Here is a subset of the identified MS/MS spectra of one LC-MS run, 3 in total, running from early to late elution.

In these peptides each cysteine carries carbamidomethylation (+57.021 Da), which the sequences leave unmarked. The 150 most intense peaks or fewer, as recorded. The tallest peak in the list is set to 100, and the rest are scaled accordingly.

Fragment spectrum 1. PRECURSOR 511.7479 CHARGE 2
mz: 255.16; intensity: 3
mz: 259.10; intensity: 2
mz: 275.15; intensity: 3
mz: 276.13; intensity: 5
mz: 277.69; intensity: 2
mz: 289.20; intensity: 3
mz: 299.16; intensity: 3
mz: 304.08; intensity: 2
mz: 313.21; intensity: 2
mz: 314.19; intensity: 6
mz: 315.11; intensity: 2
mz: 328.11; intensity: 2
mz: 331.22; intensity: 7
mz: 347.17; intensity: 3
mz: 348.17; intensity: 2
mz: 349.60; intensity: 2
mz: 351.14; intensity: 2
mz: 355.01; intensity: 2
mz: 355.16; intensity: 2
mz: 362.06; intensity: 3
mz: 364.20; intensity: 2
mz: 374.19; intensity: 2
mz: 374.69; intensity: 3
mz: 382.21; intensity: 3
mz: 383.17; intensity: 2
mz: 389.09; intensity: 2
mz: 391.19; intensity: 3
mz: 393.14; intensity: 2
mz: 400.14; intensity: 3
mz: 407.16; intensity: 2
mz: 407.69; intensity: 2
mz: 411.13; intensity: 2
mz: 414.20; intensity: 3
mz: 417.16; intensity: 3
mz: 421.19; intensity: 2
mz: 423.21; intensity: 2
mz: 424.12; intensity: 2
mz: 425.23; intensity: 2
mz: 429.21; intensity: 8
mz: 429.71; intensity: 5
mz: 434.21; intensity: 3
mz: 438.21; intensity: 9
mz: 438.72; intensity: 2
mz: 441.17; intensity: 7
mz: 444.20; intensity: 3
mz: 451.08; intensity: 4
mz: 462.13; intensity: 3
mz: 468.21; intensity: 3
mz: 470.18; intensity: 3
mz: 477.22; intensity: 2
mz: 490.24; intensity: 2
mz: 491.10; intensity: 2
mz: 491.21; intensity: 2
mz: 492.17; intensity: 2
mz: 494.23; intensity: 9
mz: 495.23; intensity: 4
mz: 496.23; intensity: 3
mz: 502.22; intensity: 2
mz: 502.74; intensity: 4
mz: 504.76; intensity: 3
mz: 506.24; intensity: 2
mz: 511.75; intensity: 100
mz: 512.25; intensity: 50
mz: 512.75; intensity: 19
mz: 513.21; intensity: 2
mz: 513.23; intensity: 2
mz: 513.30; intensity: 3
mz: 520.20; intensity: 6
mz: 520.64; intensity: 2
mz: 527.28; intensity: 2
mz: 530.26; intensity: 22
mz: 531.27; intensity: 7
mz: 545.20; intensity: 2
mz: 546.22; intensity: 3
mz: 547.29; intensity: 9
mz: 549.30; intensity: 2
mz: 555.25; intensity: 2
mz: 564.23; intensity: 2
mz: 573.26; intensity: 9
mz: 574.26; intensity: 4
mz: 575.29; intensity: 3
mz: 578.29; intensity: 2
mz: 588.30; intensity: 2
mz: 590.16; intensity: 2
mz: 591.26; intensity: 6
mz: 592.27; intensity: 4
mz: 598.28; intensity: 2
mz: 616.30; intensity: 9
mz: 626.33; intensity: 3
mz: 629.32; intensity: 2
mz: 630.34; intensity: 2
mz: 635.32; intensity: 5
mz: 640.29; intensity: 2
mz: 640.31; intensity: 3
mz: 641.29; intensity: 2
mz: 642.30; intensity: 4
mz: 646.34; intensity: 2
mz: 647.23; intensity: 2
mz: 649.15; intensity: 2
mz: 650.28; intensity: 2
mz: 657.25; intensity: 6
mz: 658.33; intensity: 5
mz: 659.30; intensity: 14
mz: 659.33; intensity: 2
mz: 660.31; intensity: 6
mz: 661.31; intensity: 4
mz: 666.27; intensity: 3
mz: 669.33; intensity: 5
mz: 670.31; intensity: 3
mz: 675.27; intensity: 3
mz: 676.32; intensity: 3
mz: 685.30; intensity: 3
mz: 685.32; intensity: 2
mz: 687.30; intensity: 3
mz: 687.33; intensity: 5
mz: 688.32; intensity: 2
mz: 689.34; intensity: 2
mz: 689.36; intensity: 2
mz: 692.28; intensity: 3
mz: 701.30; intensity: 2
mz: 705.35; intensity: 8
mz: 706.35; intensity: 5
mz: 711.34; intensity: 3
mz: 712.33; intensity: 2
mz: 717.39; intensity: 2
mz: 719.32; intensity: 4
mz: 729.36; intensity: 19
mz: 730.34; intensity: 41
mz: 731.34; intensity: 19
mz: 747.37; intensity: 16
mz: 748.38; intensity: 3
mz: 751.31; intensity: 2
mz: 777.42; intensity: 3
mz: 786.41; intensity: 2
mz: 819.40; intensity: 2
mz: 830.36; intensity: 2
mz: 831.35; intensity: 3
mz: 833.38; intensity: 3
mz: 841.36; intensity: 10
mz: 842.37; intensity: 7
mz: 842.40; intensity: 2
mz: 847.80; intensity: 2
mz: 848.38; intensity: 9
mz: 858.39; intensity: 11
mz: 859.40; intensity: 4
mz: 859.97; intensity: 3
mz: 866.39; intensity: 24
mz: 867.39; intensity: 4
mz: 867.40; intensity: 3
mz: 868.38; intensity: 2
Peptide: FQAETDRR 99%
Peptide ends: one end was not made by the enzyme
Assignments: 331.22 y2, 547.29 y4, 747.37 y6, 374.19 y6^2, 438.21 y7^2, 276.13 b2, 347.17 b3, 692.28 b6, 848.38 b7, 314.19 y2-NH3, 429.21 y3-NH3, 530.26 y4-NH3, 658.33 y5-H2O, 659.30 y5-NH3, 729.36 y6-H2O, 730.34 y6-NH3, 858.39 y7-NH3, 429.71 y7-NH3^2, 259.10 b2-NH3, 830.36 b7-H2O, 831.35 b7-NH3, 502.74 parent-H2O^2, 511.75 parent^2, 417.16 AETD internal, 502.22 ETDR internal, 512.25 parent^2 iso1, 512.75 parent^2 iso2, 531.27 y4-NH3 iso1, 659.33 y5-H2O iso1, 660.31 y5-NH3 iso1, 661.31 y5-NH3 iso2, 731.34 y6-NH3 iso1, 859.40 y7-NH3 iso1

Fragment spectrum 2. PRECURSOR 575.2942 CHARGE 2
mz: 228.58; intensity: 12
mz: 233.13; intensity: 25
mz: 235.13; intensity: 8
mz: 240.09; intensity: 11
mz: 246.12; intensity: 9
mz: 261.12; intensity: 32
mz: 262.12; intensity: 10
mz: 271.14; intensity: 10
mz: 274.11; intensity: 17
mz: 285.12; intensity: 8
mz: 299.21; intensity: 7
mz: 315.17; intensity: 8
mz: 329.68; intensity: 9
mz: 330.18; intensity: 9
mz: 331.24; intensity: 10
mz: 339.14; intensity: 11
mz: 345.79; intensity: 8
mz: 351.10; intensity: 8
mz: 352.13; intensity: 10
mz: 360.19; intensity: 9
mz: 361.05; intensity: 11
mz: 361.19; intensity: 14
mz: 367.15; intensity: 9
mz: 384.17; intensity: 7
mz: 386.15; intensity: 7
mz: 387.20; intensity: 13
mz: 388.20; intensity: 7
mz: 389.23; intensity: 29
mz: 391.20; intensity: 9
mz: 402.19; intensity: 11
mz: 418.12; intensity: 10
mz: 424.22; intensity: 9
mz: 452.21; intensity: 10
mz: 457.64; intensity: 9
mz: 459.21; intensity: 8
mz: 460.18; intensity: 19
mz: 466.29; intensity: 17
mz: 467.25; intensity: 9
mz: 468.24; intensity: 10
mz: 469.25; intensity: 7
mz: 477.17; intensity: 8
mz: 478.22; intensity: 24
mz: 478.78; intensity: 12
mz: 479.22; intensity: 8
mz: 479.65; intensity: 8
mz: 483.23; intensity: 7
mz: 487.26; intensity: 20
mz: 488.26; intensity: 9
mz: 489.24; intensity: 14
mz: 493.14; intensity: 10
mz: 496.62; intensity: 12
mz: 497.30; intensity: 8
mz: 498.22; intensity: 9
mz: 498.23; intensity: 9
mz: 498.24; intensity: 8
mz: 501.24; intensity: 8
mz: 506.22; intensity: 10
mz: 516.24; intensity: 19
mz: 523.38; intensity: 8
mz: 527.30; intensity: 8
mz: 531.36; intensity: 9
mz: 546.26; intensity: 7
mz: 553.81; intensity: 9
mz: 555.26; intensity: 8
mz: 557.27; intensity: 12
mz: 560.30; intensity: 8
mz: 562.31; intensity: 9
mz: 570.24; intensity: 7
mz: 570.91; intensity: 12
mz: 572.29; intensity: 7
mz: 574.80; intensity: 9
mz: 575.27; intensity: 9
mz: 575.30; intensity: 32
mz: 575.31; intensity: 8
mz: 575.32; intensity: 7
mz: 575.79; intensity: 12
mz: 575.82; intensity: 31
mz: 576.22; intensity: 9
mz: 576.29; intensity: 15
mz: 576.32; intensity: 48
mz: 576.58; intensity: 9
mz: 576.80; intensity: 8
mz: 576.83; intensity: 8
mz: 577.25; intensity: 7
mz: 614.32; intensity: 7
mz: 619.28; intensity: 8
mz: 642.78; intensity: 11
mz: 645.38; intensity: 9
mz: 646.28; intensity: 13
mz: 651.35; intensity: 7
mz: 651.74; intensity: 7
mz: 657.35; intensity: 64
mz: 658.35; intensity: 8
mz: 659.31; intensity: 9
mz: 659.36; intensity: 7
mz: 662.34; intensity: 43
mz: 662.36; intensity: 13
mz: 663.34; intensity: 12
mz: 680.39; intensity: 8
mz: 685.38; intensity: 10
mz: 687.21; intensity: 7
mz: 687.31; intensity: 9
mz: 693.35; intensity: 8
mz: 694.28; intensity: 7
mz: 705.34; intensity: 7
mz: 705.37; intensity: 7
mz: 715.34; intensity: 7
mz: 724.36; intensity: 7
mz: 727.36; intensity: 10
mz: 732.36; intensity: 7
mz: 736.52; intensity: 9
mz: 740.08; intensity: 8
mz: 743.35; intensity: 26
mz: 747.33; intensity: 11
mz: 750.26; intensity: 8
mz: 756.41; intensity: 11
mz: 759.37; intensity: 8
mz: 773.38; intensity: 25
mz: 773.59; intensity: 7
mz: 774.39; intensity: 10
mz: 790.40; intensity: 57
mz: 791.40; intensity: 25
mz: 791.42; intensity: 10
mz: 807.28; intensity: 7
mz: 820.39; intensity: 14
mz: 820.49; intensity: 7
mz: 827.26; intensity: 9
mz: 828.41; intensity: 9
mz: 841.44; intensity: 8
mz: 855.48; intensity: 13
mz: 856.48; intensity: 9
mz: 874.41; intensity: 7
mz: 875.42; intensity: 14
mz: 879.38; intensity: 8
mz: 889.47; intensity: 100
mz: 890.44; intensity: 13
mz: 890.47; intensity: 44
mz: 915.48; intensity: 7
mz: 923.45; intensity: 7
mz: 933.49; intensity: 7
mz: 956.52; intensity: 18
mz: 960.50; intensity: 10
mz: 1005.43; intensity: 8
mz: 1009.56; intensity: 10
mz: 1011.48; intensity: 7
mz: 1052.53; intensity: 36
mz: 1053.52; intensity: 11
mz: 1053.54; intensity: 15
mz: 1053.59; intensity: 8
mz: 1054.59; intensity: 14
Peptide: PYVQSWLEK 99%
Assignments: 389.23 y3, 790.40 y6, 889.47 y7, 1052.53 y8, 261.12 b2, 360.19 b3, 557.27 b5-H2O, 743.35 b6-H2O, 233.13 a2, 575.30 parent^2, 387.20 SWL internal, 478.22 YVQS internal, 516.24 SWLE internal, 479.22 YVQS internal iso1, 575.79 parent^2 iso1, 576.29 parent^2 iso2, 576.80 parent^2 iso3, 791.40 y6 iso1, 890.47 y7 iso1

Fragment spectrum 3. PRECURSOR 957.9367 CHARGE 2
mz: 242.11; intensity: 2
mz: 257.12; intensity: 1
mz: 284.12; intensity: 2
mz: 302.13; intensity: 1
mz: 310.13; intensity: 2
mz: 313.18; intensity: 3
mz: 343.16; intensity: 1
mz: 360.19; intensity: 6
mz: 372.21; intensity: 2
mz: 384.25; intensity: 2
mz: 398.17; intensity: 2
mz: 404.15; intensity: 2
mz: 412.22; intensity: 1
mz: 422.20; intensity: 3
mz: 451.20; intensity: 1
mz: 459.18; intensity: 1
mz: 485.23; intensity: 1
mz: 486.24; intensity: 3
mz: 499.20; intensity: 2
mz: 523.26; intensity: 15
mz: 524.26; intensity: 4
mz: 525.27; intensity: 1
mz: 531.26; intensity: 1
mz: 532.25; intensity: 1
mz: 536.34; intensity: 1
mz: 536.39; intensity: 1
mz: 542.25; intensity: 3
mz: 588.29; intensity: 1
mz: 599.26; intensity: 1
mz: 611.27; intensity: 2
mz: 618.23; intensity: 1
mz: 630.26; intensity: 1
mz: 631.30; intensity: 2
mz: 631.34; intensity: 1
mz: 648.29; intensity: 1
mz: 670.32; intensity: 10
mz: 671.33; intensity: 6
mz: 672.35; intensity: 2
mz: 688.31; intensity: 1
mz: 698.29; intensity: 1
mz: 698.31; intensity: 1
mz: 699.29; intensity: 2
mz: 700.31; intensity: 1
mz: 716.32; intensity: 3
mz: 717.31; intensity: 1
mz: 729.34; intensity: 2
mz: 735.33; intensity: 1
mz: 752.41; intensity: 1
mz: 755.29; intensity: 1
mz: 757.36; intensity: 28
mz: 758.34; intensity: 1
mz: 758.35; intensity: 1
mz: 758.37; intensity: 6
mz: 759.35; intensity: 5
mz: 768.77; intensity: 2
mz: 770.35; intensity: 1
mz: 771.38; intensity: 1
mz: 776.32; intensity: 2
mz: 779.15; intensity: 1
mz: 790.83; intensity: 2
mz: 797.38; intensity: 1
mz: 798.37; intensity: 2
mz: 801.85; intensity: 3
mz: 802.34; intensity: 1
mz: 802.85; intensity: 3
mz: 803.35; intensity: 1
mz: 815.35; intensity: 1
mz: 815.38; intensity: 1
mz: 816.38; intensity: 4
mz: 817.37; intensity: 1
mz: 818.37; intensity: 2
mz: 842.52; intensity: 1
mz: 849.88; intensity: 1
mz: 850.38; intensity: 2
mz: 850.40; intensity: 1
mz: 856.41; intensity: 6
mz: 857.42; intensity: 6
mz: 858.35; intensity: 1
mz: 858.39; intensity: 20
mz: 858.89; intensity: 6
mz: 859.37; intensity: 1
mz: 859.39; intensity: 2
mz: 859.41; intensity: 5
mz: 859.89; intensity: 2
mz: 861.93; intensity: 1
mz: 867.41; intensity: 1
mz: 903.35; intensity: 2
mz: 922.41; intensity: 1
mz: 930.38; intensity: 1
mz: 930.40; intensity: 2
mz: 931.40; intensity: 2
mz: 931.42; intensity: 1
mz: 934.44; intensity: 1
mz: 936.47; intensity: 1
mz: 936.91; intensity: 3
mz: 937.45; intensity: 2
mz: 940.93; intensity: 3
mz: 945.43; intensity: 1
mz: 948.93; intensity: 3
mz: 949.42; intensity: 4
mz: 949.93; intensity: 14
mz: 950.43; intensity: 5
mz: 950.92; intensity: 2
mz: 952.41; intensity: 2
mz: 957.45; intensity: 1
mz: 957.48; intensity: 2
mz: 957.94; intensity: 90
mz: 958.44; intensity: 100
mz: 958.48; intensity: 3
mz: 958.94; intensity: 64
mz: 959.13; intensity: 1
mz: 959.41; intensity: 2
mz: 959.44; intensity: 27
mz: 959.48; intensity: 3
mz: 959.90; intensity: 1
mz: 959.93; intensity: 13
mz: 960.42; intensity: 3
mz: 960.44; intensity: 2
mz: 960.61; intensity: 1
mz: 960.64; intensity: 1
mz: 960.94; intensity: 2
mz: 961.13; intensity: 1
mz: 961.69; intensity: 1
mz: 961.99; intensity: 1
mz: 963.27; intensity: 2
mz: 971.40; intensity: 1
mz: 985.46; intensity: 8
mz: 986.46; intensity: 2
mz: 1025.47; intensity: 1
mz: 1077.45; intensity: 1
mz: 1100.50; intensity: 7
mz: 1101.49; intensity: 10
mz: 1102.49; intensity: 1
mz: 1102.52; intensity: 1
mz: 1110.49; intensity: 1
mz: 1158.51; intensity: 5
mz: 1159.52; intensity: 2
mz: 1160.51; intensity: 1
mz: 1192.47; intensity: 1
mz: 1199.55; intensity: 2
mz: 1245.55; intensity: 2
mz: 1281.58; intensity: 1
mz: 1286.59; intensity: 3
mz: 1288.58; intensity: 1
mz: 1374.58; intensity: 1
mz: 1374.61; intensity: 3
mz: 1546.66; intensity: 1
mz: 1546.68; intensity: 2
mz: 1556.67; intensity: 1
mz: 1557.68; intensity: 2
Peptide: AQLGN[Deamidated]GSSVDEVSFYANR 98%
Assignments: 360.19 y3, 523.26 y4, 670.32 y5, 757.36 y6, 856.41 y7, 985.46 y8, 1100.50 y9, 1199.55 y10, 1286.59 y11, 801.85 y15^2, 858.39 y16^2, 922.41 y17^2, 313.18 b3, 485.23 b5, 542.25 b6, 716.32 b8, 815.38 b9, 930.40 b10, 1158.51 b12, 1245.55 b13, 849.88 y16-NH3^2, 611.27 b7-H2O, 698.31 b8-H2O, 699.29 b8-NH3, 797.38 b9-H2O, 1374.61 b14-H2O, 688.31 a8, 948.93 parent-H2O^2, 949.42 parent-NH3^2, 957.94 parent^2, 302.13 SVD internal, 343.16 LGN[Deamidated]G internal, 398.17 SFY internal, 671.33 y5 iso1, 850.38 y16-NH3^2 iso1, 857.42 y7 iso1, 858.89 y16^2 iso1, 859.39 y16^2 iso2, 859.89 y16^2 iso3, 931.40 b10 iso1, 958.44 parent^2 iso1, 958.94 parent^2 iso2, 959.44 parent^2 iso3, 986.46 y8 iso1, 1159.52 b12 iso1

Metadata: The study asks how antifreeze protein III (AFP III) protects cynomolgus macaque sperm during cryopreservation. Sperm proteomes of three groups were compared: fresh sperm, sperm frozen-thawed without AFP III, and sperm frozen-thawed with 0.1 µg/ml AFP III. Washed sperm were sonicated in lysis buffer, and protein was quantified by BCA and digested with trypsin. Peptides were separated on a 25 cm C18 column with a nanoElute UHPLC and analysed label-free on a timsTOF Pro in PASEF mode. For digestion, trypsin was used. The spectra were recorded on timsTOF Pro.